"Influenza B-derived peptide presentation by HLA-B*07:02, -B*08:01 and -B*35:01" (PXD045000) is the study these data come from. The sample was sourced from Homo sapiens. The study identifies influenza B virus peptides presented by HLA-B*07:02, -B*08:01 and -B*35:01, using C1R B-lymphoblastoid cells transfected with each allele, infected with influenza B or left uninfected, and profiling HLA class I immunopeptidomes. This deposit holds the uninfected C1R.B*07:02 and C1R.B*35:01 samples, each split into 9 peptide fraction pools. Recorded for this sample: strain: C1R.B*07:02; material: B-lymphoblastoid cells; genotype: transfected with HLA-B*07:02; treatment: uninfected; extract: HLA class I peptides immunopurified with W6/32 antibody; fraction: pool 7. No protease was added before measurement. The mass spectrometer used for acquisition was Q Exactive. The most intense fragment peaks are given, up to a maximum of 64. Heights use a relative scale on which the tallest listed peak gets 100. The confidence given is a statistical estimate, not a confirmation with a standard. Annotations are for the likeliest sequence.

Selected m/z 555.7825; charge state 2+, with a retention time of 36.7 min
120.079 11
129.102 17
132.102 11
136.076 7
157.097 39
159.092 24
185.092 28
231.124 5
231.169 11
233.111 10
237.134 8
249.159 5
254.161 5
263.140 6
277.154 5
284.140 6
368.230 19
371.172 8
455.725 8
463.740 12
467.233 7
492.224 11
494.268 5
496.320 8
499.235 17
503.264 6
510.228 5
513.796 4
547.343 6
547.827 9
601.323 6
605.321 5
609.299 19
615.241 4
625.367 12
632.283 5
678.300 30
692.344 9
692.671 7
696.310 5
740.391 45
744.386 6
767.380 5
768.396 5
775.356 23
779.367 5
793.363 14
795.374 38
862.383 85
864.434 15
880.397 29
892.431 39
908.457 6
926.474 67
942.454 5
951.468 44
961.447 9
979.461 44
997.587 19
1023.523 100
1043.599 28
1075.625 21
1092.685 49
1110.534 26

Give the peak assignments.
132.102 y1+; 157.097 a2+; 159.092 immonium W; 185.092 b2+; 231.169 y2+; 237.134 internal HV; 284.140 internal PW; 368.230 y3+; 371.172 b3+; 463.740 y7++; 494.268 internal EKHV; 496.320 y4+; 503.264 y8-H2O++; 510.228 internal DEKH; 615.241 b5+; 625.367 y5+; 740.391 y6+; 793.363 internal PWDEKH; 862.383 b7-H2O+; 880.397 b7+; 908.457 y7-H2O+; 926.474 y7+; 951.468 a8+; 961.447 b8-H2O+; 979.461 b8+; 1023.523 y8+

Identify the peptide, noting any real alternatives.
SPWDEKHVL (99%)

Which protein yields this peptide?
Serine/threonine-protein kinase ULK3 (ULK3, Q6PHR2), residues 165 to 173.

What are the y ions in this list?
y1, y2, y3, y4, y5, y6, y7 and y8.

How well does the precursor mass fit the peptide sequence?
From the calculated m/z, 555.7826, an error of -0.1 ppm follows.

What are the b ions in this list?
b2, b3, b5, b7 and b8.